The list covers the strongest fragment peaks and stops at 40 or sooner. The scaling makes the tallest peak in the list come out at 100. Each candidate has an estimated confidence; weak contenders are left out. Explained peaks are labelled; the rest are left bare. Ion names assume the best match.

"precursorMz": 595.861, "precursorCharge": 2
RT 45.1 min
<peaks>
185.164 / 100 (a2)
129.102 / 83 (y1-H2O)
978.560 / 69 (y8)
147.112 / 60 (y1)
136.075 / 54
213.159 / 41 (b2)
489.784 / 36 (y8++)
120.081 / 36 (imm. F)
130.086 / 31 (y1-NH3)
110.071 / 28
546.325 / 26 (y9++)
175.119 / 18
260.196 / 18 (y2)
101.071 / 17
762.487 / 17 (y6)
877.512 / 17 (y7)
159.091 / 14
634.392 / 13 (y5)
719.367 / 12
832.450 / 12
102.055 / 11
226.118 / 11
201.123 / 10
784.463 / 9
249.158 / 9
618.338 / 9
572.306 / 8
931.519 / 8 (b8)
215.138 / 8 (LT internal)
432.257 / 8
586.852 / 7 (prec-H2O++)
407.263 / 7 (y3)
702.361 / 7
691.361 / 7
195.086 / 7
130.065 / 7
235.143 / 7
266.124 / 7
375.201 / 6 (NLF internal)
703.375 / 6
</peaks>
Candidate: VLTDKNLFLK (near certain)
PTMs: none
Theoretical neutral mass: 1189.7071 Da
Share of listed intensity explained: 68%
Protein match: EF-hand calcium-binding domain-containing protein 3 (EFCAB3, Q8N7B9)
Position in protein: 111-120
Measured neutral mass: 1189.707 Da
Residues whose order the peaks leave open: N6-L7

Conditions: Organism of origin: Homo sapiens. Recorded for this sample: material: ejaculated spermatozoa. The digestion used trypsin. Acquired with HCD fragmentation.